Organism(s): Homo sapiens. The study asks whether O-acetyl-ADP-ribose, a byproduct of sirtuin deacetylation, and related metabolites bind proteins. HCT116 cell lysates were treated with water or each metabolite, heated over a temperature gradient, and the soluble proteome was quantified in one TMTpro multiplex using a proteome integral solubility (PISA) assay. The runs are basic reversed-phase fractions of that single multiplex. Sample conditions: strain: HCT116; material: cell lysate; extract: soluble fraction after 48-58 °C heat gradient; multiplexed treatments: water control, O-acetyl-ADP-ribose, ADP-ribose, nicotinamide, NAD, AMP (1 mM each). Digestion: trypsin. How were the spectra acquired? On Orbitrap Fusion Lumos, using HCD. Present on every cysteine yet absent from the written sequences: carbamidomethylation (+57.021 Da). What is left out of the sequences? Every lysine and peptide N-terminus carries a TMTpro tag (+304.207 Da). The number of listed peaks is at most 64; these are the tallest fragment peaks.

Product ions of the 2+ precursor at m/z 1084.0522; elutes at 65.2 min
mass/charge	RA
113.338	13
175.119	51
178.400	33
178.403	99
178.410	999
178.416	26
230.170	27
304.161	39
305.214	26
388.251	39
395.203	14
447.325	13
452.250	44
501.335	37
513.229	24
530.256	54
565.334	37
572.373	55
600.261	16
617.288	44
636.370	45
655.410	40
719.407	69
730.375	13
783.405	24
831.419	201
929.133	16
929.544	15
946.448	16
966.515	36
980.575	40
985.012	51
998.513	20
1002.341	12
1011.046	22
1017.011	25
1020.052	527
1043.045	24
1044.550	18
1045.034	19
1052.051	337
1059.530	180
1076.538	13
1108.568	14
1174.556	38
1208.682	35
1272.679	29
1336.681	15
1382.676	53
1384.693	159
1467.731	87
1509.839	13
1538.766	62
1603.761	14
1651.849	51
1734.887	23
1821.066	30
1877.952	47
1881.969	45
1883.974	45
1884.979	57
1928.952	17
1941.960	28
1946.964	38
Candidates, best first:
  M[Oxidation]LAM[Oxidation]PIDLDTLSPEER (prob. 0.99)
Precursor mass error: +1.2 ppm; Protein: Large ribosomal subunit protein mL55 (MRPL55, Q7Z7F7); Residues: 74-89
Marked peaks:
y1: 175.119
y2: 304.161
y4: 530.256
y5: 617.288
y6: 730.375
y7: 831.419
y8: 946.448
y9: 1059.530
y10: 1174.556
y12: 1384.693
b1: 452.250
b2: 565.334
b3: 636.370
b4: 783.405
b7: 1108.568
b9: 1336.681
b13: 1734.887
y4-NH3: 513.229
y5-NH3: 600.261
y13-CH4SO: 1467.731
y14-CH4SO: 1538.766
y15-CH4SO: 1651.849
b2-CH4SO: 501.335
b3-CH4SO: 572.373
b4-CH4SO: 719.407
b6-CH4SO: 929.544
b9-CH4SO: 1272.679
parent-CH4SO 2+: 1052.051
cleaved tag: 305.214